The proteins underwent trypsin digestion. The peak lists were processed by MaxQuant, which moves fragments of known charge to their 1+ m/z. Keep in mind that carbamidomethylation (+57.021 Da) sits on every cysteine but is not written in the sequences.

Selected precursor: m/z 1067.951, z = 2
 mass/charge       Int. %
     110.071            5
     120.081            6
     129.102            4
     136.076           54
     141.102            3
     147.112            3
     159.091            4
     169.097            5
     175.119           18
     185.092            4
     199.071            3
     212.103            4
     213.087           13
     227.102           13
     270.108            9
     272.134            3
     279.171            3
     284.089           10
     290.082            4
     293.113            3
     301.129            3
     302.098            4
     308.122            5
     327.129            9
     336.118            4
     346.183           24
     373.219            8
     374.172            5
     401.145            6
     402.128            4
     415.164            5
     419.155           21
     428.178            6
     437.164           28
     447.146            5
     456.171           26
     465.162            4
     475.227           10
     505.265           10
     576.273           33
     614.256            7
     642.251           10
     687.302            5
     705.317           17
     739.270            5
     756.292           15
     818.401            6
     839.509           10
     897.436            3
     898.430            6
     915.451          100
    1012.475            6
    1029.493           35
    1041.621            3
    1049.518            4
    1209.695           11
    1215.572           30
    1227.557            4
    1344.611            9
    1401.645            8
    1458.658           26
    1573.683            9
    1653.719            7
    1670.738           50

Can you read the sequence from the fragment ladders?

Since the precursor at m/z 1067.951 has charge 2+, its neutral mass is 2133.887 Da.

y ions, from the C-terminus, starting at water plus a proton (19.018):
y1 175.119: +156.101 = R
y3 346.183: +171.064 = a gap (could be G + N, in either order)
y4 475.227: +129.044 = E
y5 576.273: +101.046 = T
y6 705.317: +129.044 = E
y7 818.401: +113.084 = L/I
y8 915.451: +97.050 = P
y9 1029.493: +114.042 = N
y10 1215.572: +186.079 = W
y11 1344.611: +129.039 = E
y12 1401.645: +57.034 = G
y13 1458.658: +57.013 = G
y14 1573.683: +115.025 = D
y15 1670.738: +97.055 = P
From the end of the y ladder to the whole peptide (MH+): 464.16 = an unresolved gap

b-ion ladder, read starting at the N-terminus, from a single proton (1.007):
b? 302.098: +301.091 = a gap (could be D + W, in either order)
b? 465.162: +163.064 = Y

These singly charged ions give only part of the sequence: <gap 301.091>YPDGGEWNPLETE<gap 171.064>R. Read L as L or I.

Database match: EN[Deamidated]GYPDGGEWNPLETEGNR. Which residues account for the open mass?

EN[Deamidated]G weighs 301.091, for the gap of 301.091.
GN weighs 171.064, for the gap of 171.064.
Calculated mass 2133.888 Da; observed 2133.887 Da.

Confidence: 95%
Identified fragments: y1 (175.119) | y3 (346.183) | y4 (475.227) | y5 (576.273) | y6 (705.317) | y7 (818.401) | y8 (915.451) | y9 (1029.493) | y10 (1215.572) | y11 (1344.611) | y12 (1401.645) | y13 (1458.658) | y14 (1573.683) | y15 (1670.738) | b3 (302.098) | b4 (465.162) | y2-NH3 (272.134) | y6-H2O (687.302) | y8-H2O (897.436) | y8-NH3 (898.430) | y9-NH3 (1012.475) | y15-NH3 (1653.719) | b3-H2O (284.089) | b4-H2O (447.146) | a4 (437.164) | PD-CO internal (185.092) | NP internal (212.103) | PD internal (213.087) | PDG internal (270.108) | WN internal (301.129) | PDGG internal (327.129) | N[Deamidated]GY internal (336.118) | PDGGE internal (456.171) | PDGGEW internal (642.251) | Y immonium (136.076) | W immonium (159.091)